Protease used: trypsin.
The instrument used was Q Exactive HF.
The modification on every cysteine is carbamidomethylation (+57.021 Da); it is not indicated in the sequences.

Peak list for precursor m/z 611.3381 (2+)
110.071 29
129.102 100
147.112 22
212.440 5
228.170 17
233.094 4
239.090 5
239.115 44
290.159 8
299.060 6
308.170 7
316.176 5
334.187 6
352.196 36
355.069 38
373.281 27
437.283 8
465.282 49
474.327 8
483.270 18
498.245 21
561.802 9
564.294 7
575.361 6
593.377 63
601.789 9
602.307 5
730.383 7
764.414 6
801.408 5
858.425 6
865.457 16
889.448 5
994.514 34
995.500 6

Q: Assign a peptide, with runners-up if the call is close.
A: VKETTVSTTQK (0.99)

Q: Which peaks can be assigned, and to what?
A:
129.102  y1-H2O
994.514  y9
147.112  y1
228.170  b2
865.457  y8
561.802  y10 2+
564.294  y5
764.414  y7

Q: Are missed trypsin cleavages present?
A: Yes; the enzyme missed 1, after K2.

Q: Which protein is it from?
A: ZU5 domain-containing protein (A0A7M7IWM3), residues 3360 to 3370; the same sequence is also encoded elsewhere (other genes: 4).

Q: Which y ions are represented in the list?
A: y1, y5, y7, y8, y9 and y10.